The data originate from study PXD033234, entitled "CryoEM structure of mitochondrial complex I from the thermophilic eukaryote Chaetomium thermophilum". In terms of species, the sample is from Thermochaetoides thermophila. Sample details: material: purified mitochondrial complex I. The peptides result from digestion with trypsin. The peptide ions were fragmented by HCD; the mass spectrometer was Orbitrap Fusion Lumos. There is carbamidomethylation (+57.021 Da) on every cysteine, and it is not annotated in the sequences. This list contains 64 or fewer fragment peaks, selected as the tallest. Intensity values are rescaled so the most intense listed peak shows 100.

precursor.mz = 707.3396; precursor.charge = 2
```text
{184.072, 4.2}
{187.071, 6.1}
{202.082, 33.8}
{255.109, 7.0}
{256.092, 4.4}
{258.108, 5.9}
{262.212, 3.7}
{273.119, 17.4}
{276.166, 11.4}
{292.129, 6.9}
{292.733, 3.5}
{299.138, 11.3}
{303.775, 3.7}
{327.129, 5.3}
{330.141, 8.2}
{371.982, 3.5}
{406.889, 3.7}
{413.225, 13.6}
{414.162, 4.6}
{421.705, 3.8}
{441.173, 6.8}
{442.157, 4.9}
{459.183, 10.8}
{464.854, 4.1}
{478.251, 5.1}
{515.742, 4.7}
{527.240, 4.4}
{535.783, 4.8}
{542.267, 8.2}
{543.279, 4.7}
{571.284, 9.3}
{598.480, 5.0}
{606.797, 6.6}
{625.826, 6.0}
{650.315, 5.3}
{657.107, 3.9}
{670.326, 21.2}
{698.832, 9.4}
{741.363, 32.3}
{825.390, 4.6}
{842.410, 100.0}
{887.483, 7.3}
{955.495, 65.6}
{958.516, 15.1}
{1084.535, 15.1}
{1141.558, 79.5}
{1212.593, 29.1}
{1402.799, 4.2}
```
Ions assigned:
842.41,y7
1141.56,y10
955.50,y8
202.08,b2
741.36,y6
1212.59,y11
670.33,y5
273.12,b3
1084.54,y9
413.23,y3
276.17,y2
459.18,b5
698.83,precursor-NH3++
571.28,y10++
542.27,y4
330.14,b4
255.11,b3-H2O
441.17,b5-H2O
606.80,y11++
187.07,internal GE
258.11,internal QE
650.32,y12++
478.25,y8++
442.16,b5-NH3
825.39,y7-NH3
256.09,b3-NH3
184.07,b2-H2O
421.71,y7++
ID: NSAGEITAQEHTR
Reliability: 0.99
Modified residues: none; Formula: C56H92N20O23; Bond coverage: 11 of 12; From protein: 3-hydroxyacyl-CoA dehydrogenase-like protein (CTHT_0034930, G0S6H4); Organism: Chaetomium thermophilum; Observed mass: 1412.665 Da; Residues whose order the peaks leave open: T12-R13